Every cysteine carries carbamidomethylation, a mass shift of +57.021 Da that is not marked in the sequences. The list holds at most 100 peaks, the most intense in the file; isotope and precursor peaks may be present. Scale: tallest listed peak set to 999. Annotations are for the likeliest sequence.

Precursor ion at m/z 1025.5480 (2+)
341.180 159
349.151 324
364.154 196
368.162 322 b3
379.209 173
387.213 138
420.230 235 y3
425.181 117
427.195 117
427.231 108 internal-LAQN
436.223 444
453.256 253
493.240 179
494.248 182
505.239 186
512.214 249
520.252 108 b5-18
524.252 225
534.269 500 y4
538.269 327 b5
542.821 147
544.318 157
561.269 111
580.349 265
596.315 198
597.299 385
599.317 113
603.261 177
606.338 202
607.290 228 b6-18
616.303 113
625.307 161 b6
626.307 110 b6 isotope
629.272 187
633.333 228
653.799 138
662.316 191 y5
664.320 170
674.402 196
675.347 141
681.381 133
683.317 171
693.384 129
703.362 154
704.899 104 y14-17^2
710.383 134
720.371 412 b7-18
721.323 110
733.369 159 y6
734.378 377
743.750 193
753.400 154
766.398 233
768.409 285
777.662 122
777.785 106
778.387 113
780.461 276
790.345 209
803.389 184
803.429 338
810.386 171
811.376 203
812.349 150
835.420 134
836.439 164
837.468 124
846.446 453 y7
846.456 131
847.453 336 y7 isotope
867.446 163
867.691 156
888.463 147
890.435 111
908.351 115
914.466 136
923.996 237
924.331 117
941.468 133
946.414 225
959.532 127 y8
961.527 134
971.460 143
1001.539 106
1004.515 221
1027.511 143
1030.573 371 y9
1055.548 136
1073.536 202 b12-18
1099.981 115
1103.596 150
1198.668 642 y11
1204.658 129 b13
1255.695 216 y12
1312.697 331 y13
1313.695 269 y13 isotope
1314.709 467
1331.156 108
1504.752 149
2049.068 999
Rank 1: GFYLGSIGGPAAILAQNCIK
Confidence: secure
PTMs: only the fixed ones; Elemental formula: C93H148N24O26S; Monoisotopic mass: 2049.0717 Da; Explained intensity: 29%; Bond coverage: 13 of 19; Taxon: Chlamydomonas reinhardtii; Measured neutral mass: 2049.081 Da

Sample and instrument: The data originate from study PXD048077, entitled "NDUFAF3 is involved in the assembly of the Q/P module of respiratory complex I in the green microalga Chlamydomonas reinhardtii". The sample was taken from Chlamydomonas reinhardtii. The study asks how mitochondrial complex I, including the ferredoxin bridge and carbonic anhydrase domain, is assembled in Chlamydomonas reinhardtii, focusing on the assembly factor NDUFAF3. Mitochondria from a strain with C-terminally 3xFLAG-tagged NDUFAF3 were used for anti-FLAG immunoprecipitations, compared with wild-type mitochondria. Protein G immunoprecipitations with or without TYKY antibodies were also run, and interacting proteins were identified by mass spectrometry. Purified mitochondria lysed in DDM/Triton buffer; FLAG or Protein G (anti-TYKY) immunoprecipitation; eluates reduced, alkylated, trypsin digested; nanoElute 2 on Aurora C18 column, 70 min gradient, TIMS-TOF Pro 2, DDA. Experimental condition: material: purified mitochondria; extract: immunoprecipitation eluate. Digestion of the proteins employed trypsin. Mass spectrometer used: Q Exactive.